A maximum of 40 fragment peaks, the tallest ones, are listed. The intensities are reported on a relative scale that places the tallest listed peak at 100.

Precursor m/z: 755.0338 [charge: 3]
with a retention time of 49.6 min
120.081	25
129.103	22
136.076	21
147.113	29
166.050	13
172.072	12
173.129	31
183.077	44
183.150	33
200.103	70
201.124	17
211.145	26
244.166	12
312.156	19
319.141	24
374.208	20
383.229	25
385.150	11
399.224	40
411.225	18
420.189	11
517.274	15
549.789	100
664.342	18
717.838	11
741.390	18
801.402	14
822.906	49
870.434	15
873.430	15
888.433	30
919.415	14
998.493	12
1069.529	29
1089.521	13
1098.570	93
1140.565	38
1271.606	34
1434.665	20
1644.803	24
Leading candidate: AQNGFTPLYMAAQEGHSDVVK
Confidence: very strong
Competing matches: -
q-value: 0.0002
Precursor neutral mass: 2262.080 Da
Order not shown by the fragments: A1-Q2, N3-F5, P7-L8, G15-D18
Peak labels: 120.08: imm(F) | 129.10: y1-H2O | 136.08: imm(Y) | 147.11: y1 | 172.07: internal NG | 173.13: y3 2+ | 183.08: b2-NH3 | 183.15: internal PL-CO | 200.10: b2 | 211.15: internal PL | 319.14: internal NGF | 374.21: internal PLY | 420.19: internal NGFT | 717.84: y13 2+ | 741.39: y7 | 822.91: y15 2+ | 870.43: y8 | 873.43: y16 2+ | 998.49: y9 | 1069.53: y10 | 1140.57: y11 | 1271.61: y12 | 1434.67: y13 | 1644.80: y15

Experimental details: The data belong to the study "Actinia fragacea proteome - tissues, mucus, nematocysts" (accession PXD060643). The sample was sourced from Actinia fragacea. Sample conditions: extract: SDT buffer protein extract, trypsin digest. The peptides result from digestion with trypsin. Spectra were recorded on Q Exactive HF using HCD fragmentation.